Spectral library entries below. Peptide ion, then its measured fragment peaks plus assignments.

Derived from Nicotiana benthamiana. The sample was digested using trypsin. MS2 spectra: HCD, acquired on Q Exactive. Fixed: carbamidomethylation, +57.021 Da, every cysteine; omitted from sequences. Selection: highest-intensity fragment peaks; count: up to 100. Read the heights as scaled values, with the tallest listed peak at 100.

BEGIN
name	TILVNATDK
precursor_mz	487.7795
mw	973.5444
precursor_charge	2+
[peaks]
x=153.07 y=2
x=155.08 y=2
x=157.13 y=4
x=158.09 y=3
x=159.08 y=3
x=161.09 y=2
x=169.10 y=2
x=169.13 y=4
x=171.08 y=3
x=171.11 y=8
x=173.13 y=8
x=175.12 y=16
x=183.15 y=2
x=185.13 y=2
x=185.16 y=11
x=186.09 y=4
x=187.07 y=2
x=187.14 y=100 (a2)
x=189.09 y=4
x=195.09 y=2
x=197.09 y=4
x=197.13 y=3 (b2-H2O)
x=199.11 y=3
x=199.18 y=3
x=201.12 y=7
x=204.13 y=3
x=211.14 y=2
x=213.16 y=5
x=215.10 y=2
x=215.14 y=26 (b2)
x=217.08 y=3
x=217.13 y=5
x=226.12 y=2
x=226.15 y=6
x=233.13 y=3
x=235.14 y=2
x=240.13 y=2
x=242.15 y=2
x=243.13 y=2
x=244.17 y=7
x=245.13 y=2
x=255.15 y=5
x=260.20 y=3
x=261.12 y=2
x=262.14 y=5 (y2)
x=266.11 y=6
x=272.17 y=2
x=283.14 y=4
x=284.12 y=6
x=288.20 y=8
x=312.60 y=7
x=327.20 y=4 (LVN internal)
x=328.22 y=3 (b3)
x=337.15 y=2
x=337.70 y=9
x=343.21 y=4
x=355.16 y=6
x=363.19 y=8 (y3)
x=373.17 y=3
x=385.12 y=5
x=394.13 y=5
x=403.13 y=6
x=426.20 y=2
x=429.25 y=2
x=430.24 y=11
x=434.22 y=6 (y4)
x=436.22 y=3
x=437.22 y=4
x=444.21 y=3
x=448.23 y=5
x=464.25 y=9
x=469.31 y=3
x=499.28 y=2
x=518.07 y=2
x=529.31 y=8
x=531.25 y=3 (y5-NH3)
x=548.27 y=17 (y5)
x=577.34 y=6
x=589.35 y=3
x=591.32 y=2
x=600.35 y=13
x=614.31 y=3
x=617.32 y=3
x=627.31 y=13
x=643.34 y=2
x=647.34 y=19 (y6)
x=659.36 y=2
x=671.39 y=8
x=674.39 y=2
x=716.40 y=3
x=742.41 y=3 (y7-H2O)
x=743.40 y=3 (y7-NH3)
x=758.41 y=4
x=760.42 y=58 (y7)
x=764.29 y=2
x=772.44 y=2
x=774.37 y=11
x=775.38 y=12
x=776.39 y=5
x=805.26 y=3
END
Confidence in the match: near certain, 99%